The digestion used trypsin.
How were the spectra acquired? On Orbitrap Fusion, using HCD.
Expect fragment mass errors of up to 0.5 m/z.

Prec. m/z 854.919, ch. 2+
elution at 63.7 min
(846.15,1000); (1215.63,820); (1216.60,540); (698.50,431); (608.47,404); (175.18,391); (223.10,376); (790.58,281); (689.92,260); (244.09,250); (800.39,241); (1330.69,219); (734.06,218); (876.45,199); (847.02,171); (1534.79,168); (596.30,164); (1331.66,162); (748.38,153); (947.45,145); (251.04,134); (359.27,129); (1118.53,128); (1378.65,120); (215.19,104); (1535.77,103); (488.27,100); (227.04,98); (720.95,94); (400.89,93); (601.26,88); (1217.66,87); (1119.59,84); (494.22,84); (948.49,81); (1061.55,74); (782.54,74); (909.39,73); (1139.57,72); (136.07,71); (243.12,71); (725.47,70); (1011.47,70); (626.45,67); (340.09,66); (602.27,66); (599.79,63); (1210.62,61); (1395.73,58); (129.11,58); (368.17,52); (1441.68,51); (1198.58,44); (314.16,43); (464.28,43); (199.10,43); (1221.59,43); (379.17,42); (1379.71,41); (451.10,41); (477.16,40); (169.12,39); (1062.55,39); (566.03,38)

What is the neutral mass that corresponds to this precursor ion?
1707.823 Da; that is (m/z − 1.00728) times 2.

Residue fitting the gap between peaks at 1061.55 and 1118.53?
Here the gap is 56.98, a match for glycine (G) with its residue mass of 57.02.

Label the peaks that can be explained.
* 136.07 = imm. Y
* 175.18 = y1+
* 223.10 = a2+
* 251.04 = b2+
* 359.27 = y3+
* 379.17 = b3+
* 477.16 = b4-NH3+
* 488.27 = y4+
* 494.22 = b4+
* 601.26 = y5+
* 608.47 = y11++
* 720.95 = y13-H2O++
* 748.38 = y6+
* 846.15 = prec-H2O++
* 876.45 = y7+
* 947.45 = y8+
* 948.49 = y8+ isotope
* 1061.55 = y9+
* 1062.55 = y9+ isotope
* 1118.53 = y10+
* 1119.59 = y10+ isotope
* 1198.58 = y11-NH3+
* 1215.63 = y11+
* 1216.60 = y11+ isotope
* 1221.59 = b11+
* 1330.69 = y12+
* 1331.66 = y12+ isotope
* 1441.68 = y13-NH3+
* 1534.79 = b14+
* 1535.77 = b14+ isotope

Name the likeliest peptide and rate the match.
1. SYQDPGNAQFLEAIR, probability 99%